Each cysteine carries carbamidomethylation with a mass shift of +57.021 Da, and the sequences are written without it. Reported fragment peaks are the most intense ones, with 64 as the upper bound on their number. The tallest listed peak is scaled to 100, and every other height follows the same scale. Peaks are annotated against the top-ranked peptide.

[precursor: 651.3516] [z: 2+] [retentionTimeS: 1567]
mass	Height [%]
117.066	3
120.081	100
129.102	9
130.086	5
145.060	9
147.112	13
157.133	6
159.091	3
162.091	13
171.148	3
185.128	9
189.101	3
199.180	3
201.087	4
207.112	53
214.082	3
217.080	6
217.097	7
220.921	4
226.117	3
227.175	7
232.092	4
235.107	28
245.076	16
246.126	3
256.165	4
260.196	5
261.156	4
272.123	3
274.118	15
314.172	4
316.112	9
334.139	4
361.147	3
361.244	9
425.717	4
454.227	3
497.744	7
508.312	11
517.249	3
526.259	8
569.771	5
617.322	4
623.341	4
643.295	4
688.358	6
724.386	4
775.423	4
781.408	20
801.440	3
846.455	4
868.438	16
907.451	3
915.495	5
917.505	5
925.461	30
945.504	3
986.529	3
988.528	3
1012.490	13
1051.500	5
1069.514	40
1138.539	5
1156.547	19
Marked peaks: 147.112 (y_1 +K), 775.423 (y_7), 846.455 (y_8 +A), 988.528 (y_10 +AA), 185.128 (b_2 +LA), 314.172 (b_3 +E), 129.102 (y_1-H2O), 130.086 (y_1-NH3), 157.133 (a_2)
Top hit: LAEAAATLEEGVK
Estimated confidence: fairly high
Modifications: none; Theoretical neutral mass: 1300.6874 Da; Precursor mass error: +0.9 ppm; Matched intensity: 9%; Cleavages seen: 5 of 12; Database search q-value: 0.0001; Observed mass: 1300.689 Da; Residues the ladder does not order: L1-A2, T7-V12
Probable co-eluting peptide: DEAANLADQLNK/2 at m/z 651.32, with 245.076 (b_2), 261.156 (y_2), 316.112 (b_3), 617.322 (y_5), 688.358 (y_6), 801.440 (y_7), 986.529 (y_9)

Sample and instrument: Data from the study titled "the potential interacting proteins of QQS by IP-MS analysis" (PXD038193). The sample was sourced from Arabidopsis thaliana. Experimental condition: material: anthers; time: flower stage 12-15; genotype: wild type; extract: anti-FLAG immunoprecipitation. Peptides were generated by digestion with trypsin. Acquisition details: instrument LTQ, fragmentation HCD.